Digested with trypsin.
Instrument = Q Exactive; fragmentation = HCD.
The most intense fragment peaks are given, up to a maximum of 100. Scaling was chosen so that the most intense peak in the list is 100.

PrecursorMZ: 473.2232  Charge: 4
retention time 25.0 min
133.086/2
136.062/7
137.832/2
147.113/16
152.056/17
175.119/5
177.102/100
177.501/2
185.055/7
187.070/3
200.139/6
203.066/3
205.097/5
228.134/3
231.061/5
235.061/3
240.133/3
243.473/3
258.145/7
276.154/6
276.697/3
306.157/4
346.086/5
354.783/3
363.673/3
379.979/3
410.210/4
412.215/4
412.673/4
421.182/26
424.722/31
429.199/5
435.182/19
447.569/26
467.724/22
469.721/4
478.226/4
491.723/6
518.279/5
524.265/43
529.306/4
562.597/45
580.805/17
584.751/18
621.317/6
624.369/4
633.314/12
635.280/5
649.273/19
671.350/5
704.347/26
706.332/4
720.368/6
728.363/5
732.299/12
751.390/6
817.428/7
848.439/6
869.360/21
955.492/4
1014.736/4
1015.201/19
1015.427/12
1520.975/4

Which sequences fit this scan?
GFDDDVRMHLADELEK
Reliability: high
Alternatives: none in contention

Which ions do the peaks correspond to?
y1+ at 147.113; a2+ at 177.102; AD internal at 187.070; DD-CO internal at 203.066; b2+ at 205.097; DD internal at 231.061; y2-H2O+ at 258.145; y2+ at 276.154; DDD internal at 346.086; LADE internal at 429.199; y11+++ at 447.569; y4+ at 518.279; y13+++ at 524.265; y14+++ at 562.597; y10++ at 621.317; y5+ at 633.314; y6+ at 704.347; y12++ at 728.363; y7+ at 817.428

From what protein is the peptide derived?
Glutathione reductase (CCNA_02387, A0A0H3C9N8), residues 212 to 227.

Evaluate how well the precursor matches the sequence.
The calculated value is m/z 473.2229, and the resulting error is +0.6 ppm.